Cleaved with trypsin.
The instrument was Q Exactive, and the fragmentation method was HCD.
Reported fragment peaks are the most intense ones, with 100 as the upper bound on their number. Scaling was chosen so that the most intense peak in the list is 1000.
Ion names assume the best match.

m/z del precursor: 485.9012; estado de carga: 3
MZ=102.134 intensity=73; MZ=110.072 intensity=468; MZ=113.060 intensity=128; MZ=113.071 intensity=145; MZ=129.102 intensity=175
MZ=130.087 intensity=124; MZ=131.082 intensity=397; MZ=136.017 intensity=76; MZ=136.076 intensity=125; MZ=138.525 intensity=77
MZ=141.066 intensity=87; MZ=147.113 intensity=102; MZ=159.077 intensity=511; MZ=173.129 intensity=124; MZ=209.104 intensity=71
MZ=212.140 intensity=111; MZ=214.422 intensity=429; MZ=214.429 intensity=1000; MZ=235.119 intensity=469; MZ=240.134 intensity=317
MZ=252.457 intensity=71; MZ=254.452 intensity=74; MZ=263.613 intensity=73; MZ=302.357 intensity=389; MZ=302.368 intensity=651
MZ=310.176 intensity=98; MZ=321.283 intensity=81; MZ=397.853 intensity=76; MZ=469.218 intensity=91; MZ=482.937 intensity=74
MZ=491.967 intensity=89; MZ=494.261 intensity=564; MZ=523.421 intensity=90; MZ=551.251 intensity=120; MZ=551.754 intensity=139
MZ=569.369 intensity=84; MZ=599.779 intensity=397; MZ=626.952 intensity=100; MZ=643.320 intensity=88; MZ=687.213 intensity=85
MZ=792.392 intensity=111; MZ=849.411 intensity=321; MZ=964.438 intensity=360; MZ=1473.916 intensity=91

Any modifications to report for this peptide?
Modifications to report: none.

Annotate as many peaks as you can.
147.113 (y_1) | 310.176 (y_2) | 494.261 (y_4) | 792.392 (y_7) | 849.411 (y_8) | 964.438 (y_9) | 551.251 (y_10^2) | 599.779 (y_11^2) | 159.077 (b_2) | 129.102 (y_1-H2O) | 130.087 (y_1-NH3) | 141.066 (b_2-H2O) | 240.134 (b_3-H2O) | 131.082 (a_2) | 235.119 (internal-PH) | 110.072 (immonium H) | 136.076 (immonium Y) | 551.754 (y_10^2 M+1)

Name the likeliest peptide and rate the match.
GTVPHDGPSNPSYK
Confidence: 99%

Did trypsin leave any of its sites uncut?
No missed sites.

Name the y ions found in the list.
y1, y2, y4, y7, y8, y9, y10 and y11.